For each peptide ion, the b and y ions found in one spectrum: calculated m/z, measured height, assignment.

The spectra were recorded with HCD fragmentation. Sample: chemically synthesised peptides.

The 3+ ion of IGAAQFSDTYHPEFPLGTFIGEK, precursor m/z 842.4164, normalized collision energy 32
1334.699 <100> y12
242.150 <88> b3
171.113 <83> b2
1043.002 <62> y18++
961.535 <54> y9
333.177 <46> y3
969.468 <41> y17++
313.187 <23> b4
446.261 <23> y4
1108.604 <22> y10
1206.579 <20> y22++
1142.550 <18> y20++
593.329 <17> y5
736.383 <17> y13++
751.398 <16> y7
147.113 <14> y1
1107.031 <14> y19++
868.438 <11> y15++
441.246 <10> b5
667.853 <10> y12++
925.952 <10> y16++
1471.758 <10> y13
694.377 <7> y6
864.483 <6> y8
1237.646 <6> y11
481.271 <5> y9++
1191.543 <5> b11
588.314 <4> b6
817.914 <3> y14++
891.421 <3> b9
1634.821 <3> y14
554.805 <2> y10++
709.323 <2> b13++
790.373 <2> b8
1054.484 <2> b10
782.857 <1> b14++
831.383 <1> b15++
966.960 <1> b18++

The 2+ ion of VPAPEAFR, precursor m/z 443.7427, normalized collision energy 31
619.320 <100> y5
310.164 <59> y5++
690.357 <39> y6
394.208 <29> y7++
787.410 <25> y7
197.128 <19> b2
393.224 <9> y3
522.267 <8> y4
268.166 <7> b3
175.119 <5> y1
345.682 <4> y6++
322.187 <1> y2

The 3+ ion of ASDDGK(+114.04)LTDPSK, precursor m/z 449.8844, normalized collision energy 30
331.198 <100> y3
547.272 <38> y5
660.356 <37> y6
159.076 <17> b2
147.113 <14> y1
446.225 <14> y4
234.145 <11> y2
638.804 <8> y11++
688.290 <6> b6
537.775 <5> y9++
595.288 <5> y10++
480.261 <4> y8++
451.751 <3> y7++
344.648 <2> b6++
389.130 <2> b4
446.152 <2> b5
902.494 <2> y7
1017.448 <2> b9

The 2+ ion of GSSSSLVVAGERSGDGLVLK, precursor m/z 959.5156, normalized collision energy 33
260.197 <100> y2
1300.722 <98> y13
1201.654 <91> y12
1130.616 <69> y11
1389.661 <63> b15
529.371 <52> y5
147.113 <51> y1
1399.790 <46> y14
359.265 <28> y3
618.309 <27> b7
1658.834 <24> b18
519.241 <21> b6
1559.766 <21> b17
944.552 <17> y9
700.399 <16> y14++
650.865 <15> y13++
887.489 <15> y18++
756.941 <13> y15++
717.378 <12> b8
1073.595 <12> y10
780.387 <11> b17++
788.451 <11> y8
406.157 <10> b5
843.973 <10> y17++
723.845 <5> b16++
800.457 <5> y16++
1446.682 <5> b16
1512.874 <5> y15
1771.918 <5> b19
1599.906 <3> y16

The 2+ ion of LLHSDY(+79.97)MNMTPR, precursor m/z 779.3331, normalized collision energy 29
666.249 <100> y10++
1194.432 <40> y9
364.234 <27> b3
722.791 <14> y11++
272.172 <11> y2
1107.400 <11> y8
175.119 <8> y1
373.219 <6> y3
992.373 <6> y7
749.343 <5> y6
1331.491 <5> y10
618.303 <4> y5
451.266 <3> b4
504.260 <2> y4
566.293 <2> b5
1185.447 <2> b9
227.175 <1> b2
809.323 <1> b6
940.363 <1> b7
1054.406 <1> b8
1286.495 <1> b10

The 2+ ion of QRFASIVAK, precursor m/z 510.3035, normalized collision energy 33
703.389 <100> b6
802.457 <57> b7
218.150 <51> y2
147.113 <49> y1
590.305 <40> b5
873.494 <28> b8
317.218 <11> y3
285.167 <4> b2
295.656 <4> b5++
352.198 <3> b6++
503.272 <3> b4
735.440 <3> y7
401.732 <2> b7++
517.334 <2> y5
588.372 <2> y6
432.235 <1> b3